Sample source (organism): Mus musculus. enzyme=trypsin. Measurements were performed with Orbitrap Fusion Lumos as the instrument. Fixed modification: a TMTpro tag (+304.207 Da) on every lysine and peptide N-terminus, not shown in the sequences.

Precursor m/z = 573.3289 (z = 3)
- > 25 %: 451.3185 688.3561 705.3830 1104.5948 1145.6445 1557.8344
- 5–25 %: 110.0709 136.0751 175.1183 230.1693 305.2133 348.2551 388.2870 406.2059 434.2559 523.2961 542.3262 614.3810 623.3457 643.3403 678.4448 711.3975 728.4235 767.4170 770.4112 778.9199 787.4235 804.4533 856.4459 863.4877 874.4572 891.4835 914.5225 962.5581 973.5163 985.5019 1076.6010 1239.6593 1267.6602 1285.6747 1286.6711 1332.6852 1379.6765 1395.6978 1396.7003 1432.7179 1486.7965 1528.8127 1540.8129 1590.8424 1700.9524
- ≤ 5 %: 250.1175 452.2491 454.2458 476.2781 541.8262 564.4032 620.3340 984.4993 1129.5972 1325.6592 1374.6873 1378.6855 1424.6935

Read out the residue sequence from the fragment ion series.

The precursor, m/z 573.3289 with charge state 3+, has neutral mass 1716.965 Da.

The y-ion series, read from the C-terminus, with a start of 19.018 (water plus a proton):
y1 451.3185: +432.3007 = K(+304.21)
y2 614.3810: +163.0625 = Y
y3 728.4235: +114.0425 = N
y ion 914.5225: +186.0990 = a gap consistent with W, or S + V
Difference between MH+ and the last y ion: 803.45 = a stretch of undetermined residues

The b-ion series, read from the N-terminus, with a start of 1.007 (one proton):
b1 434.2559: +433.2486 = E with the terminal +304.21
b3 705.3830: +271.1271 = a gap consistent with D + R
b4 804.4533: +99.0703 = V
b5 891.4835: +87.0302 = S
b7 1104.5948: +213.1113 = a gap consistent with G + R, or N + V
b8 1267.6602: +163.0654 = Y
Delta mass, final b ion to full peptide (MH+ minus water): 432.30 = K(+304.21)

Between the cleavages of b 891.4835 and y 728.4235, by the precursor mass: 99.07 = V

That gives E<gap 271.1271>VSVNYK; these steps do not settle the rest.

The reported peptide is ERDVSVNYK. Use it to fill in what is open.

The gap of 271.1271 is RD, calculated 271.128.
Its calculated mass is 1716.966 Da, and the precursor gives 1716.965.

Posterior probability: 0.99
Assigned peaks: y1 at 451.32, y2 at 614.38, y3 at 728.42, y5 at 914.52, b1 at 434.26, b3 at 705.38, b4 at 804.45, b5 at 891.48, b7 at 1104.59, b8 at 1267.66, y3-NH3 at 711.40, b3-NH3 at 688.36, b4-NH3 at 787.42, b5-NH3 at 874.46, b6-NH3 at 973.52, a5 at 863.49, a7 at 1076.60, a8 at 1239.66, immonium Y at 136.08, tag ion at 305.21